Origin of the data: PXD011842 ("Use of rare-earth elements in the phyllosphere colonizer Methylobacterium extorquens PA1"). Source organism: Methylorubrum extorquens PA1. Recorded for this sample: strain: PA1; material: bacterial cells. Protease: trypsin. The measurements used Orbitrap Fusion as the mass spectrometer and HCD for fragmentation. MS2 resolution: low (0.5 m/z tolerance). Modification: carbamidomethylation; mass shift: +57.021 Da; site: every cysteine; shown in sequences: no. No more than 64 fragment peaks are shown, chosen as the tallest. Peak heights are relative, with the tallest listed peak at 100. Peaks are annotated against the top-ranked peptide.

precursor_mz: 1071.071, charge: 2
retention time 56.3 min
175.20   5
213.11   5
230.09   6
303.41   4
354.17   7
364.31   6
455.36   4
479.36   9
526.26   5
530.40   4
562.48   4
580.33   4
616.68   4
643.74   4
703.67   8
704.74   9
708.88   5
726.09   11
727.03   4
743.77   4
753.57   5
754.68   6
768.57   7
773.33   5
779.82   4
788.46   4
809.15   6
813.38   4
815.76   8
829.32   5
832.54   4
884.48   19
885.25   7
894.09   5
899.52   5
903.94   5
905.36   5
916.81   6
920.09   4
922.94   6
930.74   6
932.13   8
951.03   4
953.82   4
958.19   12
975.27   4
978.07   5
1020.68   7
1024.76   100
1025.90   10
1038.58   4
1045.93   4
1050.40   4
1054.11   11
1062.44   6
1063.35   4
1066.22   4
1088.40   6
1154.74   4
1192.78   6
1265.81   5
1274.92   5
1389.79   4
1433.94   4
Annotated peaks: 175.20 is y1 +R, 303.41 is y2 +Q, 815.76 is y7, 930.74 is y8 +D, 1192.78 is y10 +FD, 1433.94 is y12 +QI, 958.19 is y16^2, 364.31 is b3 +LLH, 479.36 is b4 +D, 580.33 is b5 +T, 562.48 is b5-H2O
Peptide: LLHDTKQIFDDQVTALQR (99%)
Mods: none | Formula: C94H153N27O30 | Calculated mass: 2140.1277 Da | Share of listed intensity explained: 15% | Cleavages seen: 10 of 17 | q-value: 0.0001 | From protein: Sulfate adenylyltransferase subunit 1 (cysN, A9W4X1) | Protein's organism: Methylorubrum extorquens | Measured neutral mass: 2140.127 Da | Stretches of unproven order: Q7-I8, F9-D10, Q12-L16